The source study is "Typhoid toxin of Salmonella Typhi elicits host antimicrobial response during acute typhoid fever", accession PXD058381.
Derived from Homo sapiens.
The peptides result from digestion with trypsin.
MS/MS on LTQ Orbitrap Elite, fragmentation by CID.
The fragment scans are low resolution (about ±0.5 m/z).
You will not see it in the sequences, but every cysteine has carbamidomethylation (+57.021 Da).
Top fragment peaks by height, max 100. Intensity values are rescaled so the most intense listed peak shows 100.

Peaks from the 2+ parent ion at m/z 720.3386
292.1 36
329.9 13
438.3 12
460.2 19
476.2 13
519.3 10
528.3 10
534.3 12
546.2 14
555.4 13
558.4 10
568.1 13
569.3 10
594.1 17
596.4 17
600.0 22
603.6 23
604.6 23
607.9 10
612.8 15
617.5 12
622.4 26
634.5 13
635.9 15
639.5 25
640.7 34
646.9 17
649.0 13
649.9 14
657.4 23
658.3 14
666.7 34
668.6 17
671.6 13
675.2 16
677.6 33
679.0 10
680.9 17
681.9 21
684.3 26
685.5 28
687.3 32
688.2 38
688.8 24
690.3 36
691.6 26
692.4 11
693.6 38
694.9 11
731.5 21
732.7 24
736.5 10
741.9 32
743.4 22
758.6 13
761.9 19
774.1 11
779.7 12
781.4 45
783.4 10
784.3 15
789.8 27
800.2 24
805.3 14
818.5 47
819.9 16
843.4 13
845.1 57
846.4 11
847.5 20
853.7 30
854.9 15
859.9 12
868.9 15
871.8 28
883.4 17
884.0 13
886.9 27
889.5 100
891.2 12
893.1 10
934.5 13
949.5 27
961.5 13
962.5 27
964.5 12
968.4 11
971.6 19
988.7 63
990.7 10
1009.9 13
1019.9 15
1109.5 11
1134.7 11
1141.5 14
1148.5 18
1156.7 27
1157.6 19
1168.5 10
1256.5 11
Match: YQCVASNANGVTR
Match confidence: 0.99
Mods: only the fixed ones; Elemental formula: C58H94N20O21S; Intensity explained: 17%; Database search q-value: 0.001; Protein match: Hemicentin-2 (HMCN2, Q8NDA2); Residues: 585-597; Organism: Homo sapiens; Order taken from the database: Y1-Q2, N9-R13
Marked peaks:
546.2  y5
617.5  y6
731.5  y7
818.5  y8
889.5  y9
988.7  y10
292.1  b2
622.4  b5
528.3  y5-H2O
534.3  b4-NH3
692.4  b6-NH3